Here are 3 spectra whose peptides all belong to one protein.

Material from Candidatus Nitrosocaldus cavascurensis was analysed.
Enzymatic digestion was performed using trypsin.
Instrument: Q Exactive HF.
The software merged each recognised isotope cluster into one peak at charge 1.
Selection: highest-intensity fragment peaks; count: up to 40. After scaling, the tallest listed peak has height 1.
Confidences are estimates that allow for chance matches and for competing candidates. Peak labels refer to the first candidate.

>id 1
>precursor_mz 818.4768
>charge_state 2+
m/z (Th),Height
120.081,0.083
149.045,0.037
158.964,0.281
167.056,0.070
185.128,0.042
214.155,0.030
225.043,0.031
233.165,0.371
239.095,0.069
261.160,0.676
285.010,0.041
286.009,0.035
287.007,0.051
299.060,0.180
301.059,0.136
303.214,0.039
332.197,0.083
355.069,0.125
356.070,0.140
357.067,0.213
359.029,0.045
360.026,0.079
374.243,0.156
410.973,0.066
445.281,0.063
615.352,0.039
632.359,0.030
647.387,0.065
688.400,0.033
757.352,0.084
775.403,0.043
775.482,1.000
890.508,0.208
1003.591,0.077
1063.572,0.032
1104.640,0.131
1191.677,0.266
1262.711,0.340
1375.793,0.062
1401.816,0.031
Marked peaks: 303.21 [y2 +RK], 775.48 [y6], 890.51 [y7 +D], 1003.59 [y8 +I], 1104.64 [y9 +T], 1191.68 [y10 +S], 1262.71 [y11 +A], 1375.79 [y12 +I], 688.40 [y12++], 261.16 [b2 +IF], 374.24 [b3 +I], 445.28 [b4 +A], 615.35 [b6-H2O], 233.17 [a2], 185.13 [internal IA], 332.20 [internal FIA], 120.08 [immonium F]
Leading candidate: IFIASTIDPYIVRK [very high, 99%]

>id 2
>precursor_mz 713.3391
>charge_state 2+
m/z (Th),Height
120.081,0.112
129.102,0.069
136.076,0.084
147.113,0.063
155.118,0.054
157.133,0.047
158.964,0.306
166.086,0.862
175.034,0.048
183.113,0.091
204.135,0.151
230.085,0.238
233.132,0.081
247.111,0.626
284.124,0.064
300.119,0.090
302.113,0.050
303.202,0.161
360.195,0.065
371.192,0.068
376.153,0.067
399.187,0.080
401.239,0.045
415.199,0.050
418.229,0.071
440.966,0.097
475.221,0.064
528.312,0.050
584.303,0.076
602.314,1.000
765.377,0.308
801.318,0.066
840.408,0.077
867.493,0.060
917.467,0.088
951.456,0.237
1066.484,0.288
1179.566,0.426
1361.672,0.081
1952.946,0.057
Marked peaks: 147.11 [y1 +K], 204.14 [y2 +G], 303.20 [y3 +V], 418.23 [y4 +D], 602.31 [y6 +PS], 765.38 [y7 +Y], 951.46 [y8 +W], 1066.48 [y9 +D], 1179.57 [y10 +I], 247.11 [b2 +VM(ox)], 360.20 [b3 +I], 475.22 [b4 +D], 129.10 [y1-H2O], 584.30 [y6-H2O], 183.11 [b2-CH4SO], 300.12 [internal PSD], 302.11 [internal DW], 376.15 [internal M(ox)ID], 399.19 [internal PSDV], 415.20 [internal IDW], 136.08 [immonium Y]
Leading candidate: VM(ox)IDWYPSDVGK [very high, 99%]

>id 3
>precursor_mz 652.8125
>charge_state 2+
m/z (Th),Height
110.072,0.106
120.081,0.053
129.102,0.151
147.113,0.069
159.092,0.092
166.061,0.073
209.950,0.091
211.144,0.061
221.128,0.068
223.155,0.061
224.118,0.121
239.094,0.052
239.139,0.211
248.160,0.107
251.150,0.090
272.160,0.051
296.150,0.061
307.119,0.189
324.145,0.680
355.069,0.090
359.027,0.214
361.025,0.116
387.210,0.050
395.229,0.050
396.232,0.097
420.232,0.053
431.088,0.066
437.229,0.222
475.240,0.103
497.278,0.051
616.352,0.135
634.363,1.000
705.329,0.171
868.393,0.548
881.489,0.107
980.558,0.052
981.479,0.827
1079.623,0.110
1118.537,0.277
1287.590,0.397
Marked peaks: 475.24 [y4], 705.33 [y6 +TE], 868.39 [y7 +Y], 981.48 [y8 +L], 1118.54 [y9 +H], 324.15 [b2 +WH], 437.23 [b3 +L], 296.15 [a2], 223.16 [internal HL-CO], 251.15 [internal HL], 110.07 [immonium H], 159.09 [immonium W]
Leading candidate: WHLYTEGWGR [very high, 99%]

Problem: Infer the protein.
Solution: Peptide/opine/nickel ABC uptake transporter, substrate-binding protein (NCAV_0776, A0A2K5AQR5).

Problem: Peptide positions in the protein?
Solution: WHLYTEGWGR (259-268), IFIASTIDPYIVRK (342-355), VMIDWYPSDVGK (822-833).

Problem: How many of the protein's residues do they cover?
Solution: 36 out of 954 residues (4%).